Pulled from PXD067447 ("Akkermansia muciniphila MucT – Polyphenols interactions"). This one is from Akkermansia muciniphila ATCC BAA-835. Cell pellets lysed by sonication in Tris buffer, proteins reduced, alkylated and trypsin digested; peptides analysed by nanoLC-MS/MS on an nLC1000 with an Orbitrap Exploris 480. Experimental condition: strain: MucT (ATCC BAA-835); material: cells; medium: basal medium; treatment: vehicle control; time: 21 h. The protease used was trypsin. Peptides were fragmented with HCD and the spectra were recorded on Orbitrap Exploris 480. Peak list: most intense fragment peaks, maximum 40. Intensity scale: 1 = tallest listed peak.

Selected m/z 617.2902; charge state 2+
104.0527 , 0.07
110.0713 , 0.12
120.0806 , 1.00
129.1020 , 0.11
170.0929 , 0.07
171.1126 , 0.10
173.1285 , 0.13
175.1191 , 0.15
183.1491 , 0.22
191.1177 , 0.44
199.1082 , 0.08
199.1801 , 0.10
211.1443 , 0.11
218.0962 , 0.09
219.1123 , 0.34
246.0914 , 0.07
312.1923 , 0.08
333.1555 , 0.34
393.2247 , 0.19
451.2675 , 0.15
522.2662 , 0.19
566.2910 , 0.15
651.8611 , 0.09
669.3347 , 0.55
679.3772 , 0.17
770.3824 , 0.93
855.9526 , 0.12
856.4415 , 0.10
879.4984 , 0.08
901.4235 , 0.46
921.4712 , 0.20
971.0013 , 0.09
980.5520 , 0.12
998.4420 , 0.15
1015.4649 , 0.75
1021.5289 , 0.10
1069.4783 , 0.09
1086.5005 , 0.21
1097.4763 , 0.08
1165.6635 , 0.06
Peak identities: 175.1191 [y1 +R], 393.2247 [y3 +AF], 522.2662 [y4 +E], 669.3347 [y5 +F], 770.3824 [y6 +T], 901.4235 [y7 +M], 1015.4649 [y8 +N], 1086.5005 [y9 +A], 219.1123 [b2 +FA], 333.1555 [b3 +N], 998.4420 [y8-NH3], 1069.4783 [y9-NH3], 191.1177 [a2], 218.0962 [internal NM-CO], 246.0914 [internal NM], 104.0527 [Imm-M], 120.0806 [Imm-F]
Rank 1: FANMTFEAFR (confident, 99%)
Formula: C57H80N14O15S; Mass error: +0.8 ppm; Cleavages seen: 8 of 9; Observed mass: 1232.566 Da; Residues whose order the peaks leave open: A8-F9
Further peaks fit a co-eluting peptide: TPIITVMGHVDHGKTSLLDYIR/4 at m/z 617.34, with 199.1082 [b2], 312.1923 [b3], 451.2675 [y3], 566.2910 [y4], 679.3772 [y5], 879.4984 [y7], 1165.6635 [y10]